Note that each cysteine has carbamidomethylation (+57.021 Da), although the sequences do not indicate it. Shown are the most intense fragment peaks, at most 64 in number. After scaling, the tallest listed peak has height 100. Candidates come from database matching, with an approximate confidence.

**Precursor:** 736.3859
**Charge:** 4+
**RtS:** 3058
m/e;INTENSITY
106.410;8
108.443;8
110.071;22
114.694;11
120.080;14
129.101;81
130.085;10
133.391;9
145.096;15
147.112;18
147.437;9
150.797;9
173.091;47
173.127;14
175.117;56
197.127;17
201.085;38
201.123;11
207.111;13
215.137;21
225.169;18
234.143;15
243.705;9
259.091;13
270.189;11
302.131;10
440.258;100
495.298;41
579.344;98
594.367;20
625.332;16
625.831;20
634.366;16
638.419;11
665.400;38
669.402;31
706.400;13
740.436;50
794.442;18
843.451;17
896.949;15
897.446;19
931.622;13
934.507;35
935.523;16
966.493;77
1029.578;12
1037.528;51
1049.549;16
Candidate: RLPQVAEGDALTAEEITVDGHATKPPAR - 99%
Modified residues: none | Elemental formula: C126H208N38O43 | Theoretical neutral mass: 2941.5257 Da | Explained intensity: 66% | Backbone bonds with an ion: 15 of 27 | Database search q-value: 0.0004 | From protein: DNA topoisomerase 1 (topA, Q9X909) | Taxon: Streptomyces coelicolor
Matched peaks: 110.071 [imm. H], 145.096 [TA-CO internal], 173.091 [TA internal], 173.127 [TV-CO internal], 175.117 [y1], 197.127 [LT-H2O internal], 201.085 [AE internal], 201.123 [TV internal], 215.137 [LT internal], 259.091 [EE internal], 270.189 [b2], 302.131 [TAE internal], 440.258 [y4], 495.298 [b4], 594.367 [b5], 625.332 [y12 2+], 625.831 [y12 2+ iso1], 665.400 [b6], 669.402 [y6], 740.436 [y7], 794.442 [b7], 896.949 [y17 2+], 897.446 [y17 2+ iso1], 934.507 [y9], 966.493 [b9], 1037.528 [b10], 1049.549 [y10]

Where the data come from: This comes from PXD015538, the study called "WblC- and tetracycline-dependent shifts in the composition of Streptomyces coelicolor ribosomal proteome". The biological material was derived from Streptomyces coelicolor A3(2). Sample conditions: strain: A3(2); material: 70S ribosome fraction; genotype: wblC deletion mutant; treatment: tetracycline; dose: 0.25 µg/ml; time: 2 h. Enzymatic digestion was performed using trypsin. Spectra were recorded on Q Exactive using HCD fragmentation.